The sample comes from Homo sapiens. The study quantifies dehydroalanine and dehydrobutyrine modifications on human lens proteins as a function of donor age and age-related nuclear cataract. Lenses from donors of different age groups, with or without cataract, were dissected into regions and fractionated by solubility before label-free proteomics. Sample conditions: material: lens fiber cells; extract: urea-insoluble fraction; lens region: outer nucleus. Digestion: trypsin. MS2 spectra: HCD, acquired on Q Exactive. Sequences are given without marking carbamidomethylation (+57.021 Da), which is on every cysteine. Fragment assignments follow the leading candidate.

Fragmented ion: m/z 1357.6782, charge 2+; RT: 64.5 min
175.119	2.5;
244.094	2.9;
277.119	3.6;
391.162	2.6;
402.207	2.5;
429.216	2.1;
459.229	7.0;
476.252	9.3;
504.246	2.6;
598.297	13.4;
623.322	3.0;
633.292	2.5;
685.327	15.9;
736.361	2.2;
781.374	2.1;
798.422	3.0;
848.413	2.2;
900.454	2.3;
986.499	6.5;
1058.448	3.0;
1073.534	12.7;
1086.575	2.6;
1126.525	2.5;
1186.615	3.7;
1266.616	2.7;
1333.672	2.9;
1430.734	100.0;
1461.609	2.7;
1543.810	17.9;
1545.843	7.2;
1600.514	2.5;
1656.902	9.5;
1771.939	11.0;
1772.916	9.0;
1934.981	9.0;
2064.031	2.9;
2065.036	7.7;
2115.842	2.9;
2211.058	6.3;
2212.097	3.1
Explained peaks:
175.119: y1
598.297: y4
685.327: y5
798.422: y6
986.499: y8
1073.534: y9
1186.615: y10
1333.672: y11
1430.734: y12
1543.810: y13
1656.902: y14
1771.939: y15
1934.981: y16
2064.031: y17
391.162: b4
504.246: b5
1058.448: b9
781.374: y6-NH3
633.292: b6-H2O
1266.616: b11-H2O
476.252: a5
244.094: internal-GEG
277.119: internal-FE
Sequence: FGEGLFEYDLLPFLSSTISPYYR
Certainty: 0.99
Competing matches: none
PTMs: none; Calculated monoisotopic mass: 2713.3316 Da; Precursor mass error: +3.8 ppm; Cleavages seen: 16 of 22; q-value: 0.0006; Taxon: Homo sapiens